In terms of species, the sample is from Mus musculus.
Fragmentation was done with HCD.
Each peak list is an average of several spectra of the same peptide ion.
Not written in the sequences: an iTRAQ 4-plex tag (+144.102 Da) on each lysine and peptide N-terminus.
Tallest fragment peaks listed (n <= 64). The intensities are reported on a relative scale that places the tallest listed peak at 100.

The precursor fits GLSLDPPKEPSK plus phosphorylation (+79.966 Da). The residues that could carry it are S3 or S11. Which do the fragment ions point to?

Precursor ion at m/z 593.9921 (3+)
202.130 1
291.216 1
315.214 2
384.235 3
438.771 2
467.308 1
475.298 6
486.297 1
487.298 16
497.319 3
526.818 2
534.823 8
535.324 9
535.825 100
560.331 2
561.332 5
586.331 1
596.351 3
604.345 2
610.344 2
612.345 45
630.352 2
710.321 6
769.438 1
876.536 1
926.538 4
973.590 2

The evidence from y3 at 475.298, y6^2 at 487.298 and y7^2 at 535.825 fits S3 and not S11. The site of modification is S3; the peptide is GLS(ph)LDPPKEPSK.

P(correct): 0.99
Ions assigned: [(291.216, "y1"), (475.298, "y3"), (604.345, "y4"), (876.536, "y5"), (438.771, "y5^2"), (973.590, "y6"), (487.298, "y6^2"), (535.825, "y7^2"), (202.130, "b1"), (315.214, "b2"), (710.321, "b5"), (586.331, "y4-H2O"), (526.818, "y7-H2O^2"), (384.235, "b3-H3PO4"), (497.319, "b4-H3PO4"), (612.345, "b5-H3PO4"), (561.332, "p-H3PO4^3"), (467.308, "PPK internal"), (596.351, "PPKE internal")]